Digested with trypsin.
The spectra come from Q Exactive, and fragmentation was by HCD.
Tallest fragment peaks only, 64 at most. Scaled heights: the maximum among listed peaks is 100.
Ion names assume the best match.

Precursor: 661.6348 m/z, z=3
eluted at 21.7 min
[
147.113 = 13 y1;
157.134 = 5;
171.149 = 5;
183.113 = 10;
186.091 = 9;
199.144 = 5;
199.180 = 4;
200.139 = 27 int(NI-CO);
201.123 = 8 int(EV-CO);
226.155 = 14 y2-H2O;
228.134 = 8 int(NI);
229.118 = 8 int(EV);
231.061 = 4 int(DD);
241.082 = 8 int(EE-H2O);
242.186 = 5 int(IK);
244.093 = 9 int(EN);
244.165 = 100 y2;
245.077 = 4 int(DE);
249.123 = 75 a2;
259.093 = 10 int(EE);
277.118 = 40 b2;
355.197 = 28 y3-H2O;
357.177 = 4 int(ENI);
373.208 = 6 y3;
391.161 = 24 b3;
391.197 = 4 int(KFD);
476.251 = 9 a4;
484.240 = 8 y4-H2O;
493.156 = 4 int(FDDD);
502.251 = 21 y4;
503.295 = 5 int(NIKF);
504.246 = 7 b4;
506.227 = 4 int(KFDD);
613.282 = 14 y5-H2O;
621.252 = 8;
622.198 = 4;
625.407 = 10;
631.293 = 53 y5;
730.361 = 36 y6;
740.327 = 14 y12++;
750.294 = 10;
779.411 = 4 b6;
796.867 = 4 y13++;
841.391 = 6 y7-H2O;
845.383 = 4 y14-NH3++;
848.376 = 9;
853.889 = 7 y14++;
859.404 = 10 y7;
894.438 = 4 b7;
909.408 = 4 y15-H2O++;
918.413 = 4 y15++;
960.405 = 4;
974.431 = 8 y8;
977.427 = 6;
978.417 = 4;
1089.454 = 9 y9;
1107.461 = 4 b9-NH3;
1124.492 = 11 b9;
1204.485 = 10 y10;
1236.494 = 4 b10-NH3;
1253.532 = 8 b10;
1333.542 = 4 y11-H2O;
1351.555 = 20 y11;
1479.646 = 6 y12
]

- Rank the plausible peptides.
  FENIKFDDDEVEEEPK - 99%

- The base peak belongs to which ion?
  Assignment for m/z 244.165: y2, i.e. the last 2 residues (PK), charge 1+.

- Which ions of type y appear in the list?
  y1, y2, y3, y4, y5, y6, y7, y8, y9, y10, y11, y12, y13, y14 and y15.

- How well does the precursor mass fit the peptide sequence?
  Against the calculated m/z of 661.6337, the error is +1.7 ppm.